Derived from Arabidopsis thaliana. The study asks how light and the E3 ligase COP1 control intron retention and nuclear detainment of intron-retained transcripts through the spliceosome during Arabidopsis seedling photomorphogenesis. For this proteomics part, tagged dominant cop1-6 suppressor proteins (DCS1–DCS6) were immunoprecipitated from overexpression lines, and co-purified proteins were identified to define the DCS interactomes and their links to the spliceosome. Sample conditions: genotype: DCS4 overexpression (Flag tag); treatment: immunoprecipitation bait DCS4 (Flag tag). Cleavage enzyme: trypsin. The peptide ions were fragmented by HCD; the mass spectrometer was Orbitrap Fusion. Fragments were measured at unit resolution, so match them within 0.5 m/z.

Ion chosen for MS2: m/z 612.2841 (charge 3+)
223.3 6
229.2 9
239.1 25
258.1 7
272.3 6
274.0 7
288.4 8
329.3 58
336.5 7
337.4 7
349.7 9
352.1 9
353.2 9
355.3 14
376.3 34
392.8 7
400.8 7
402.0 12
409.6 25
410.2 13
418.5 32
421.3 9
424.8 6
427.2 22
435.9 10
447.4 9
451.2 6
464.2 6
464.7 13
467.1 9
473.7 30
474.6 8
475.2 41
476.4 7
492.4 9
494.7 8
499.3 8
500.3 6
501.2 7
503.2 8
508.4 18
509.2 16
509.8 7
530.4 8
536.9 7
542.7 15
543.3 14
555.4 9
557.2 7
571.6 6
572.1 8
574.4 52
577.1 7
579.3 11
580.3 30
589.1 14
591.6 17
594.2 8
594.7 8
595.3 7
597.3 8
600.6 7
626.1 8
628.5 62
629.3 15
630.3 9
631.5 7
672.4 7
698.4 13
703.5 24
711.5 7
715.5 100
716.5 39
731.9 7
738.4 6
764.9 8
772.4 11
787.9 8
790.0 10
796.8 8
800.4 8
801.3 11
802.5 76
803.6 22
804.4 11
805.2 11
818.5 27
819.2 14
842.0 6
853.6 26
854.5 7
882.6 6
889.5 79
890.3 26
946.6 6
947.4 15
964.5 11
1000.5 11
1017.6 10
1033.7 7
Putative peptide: THHVVEDQSSSGNQGPR
Certainty: 0.99
PTMs: none
Chemical formula: C73H115N27O29
Calculated mass: 1833.8354 Da
Precursor error: -2.7 ppm
Bond coverage: 12 of 16
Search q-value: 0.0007
Order not shown by the fragments: T1-H2, G12-Q14, P16-R17
Interpreted peaks: y7+ 715.5; y9+ 889.5; y8+ 802.5; y6+ 628.5; y3+ 329.3; b5+ 574.4; b4+ 475.2; y7+ 13C 716.5; b3+ 376.3; b8++ 473.7; b7+ 818.5; b2+ 239.1; b6+ 703.5; y8+ 13C 803.6; b9-H2O++ 508.4; y6+ 13C 629.3; y7-NH3+ 698.4; y8++ 402.0; y10+ 1017.6; b4+ 13C 476.4; b9+ 1033.7; b8+ 946.6; y2+ 272.3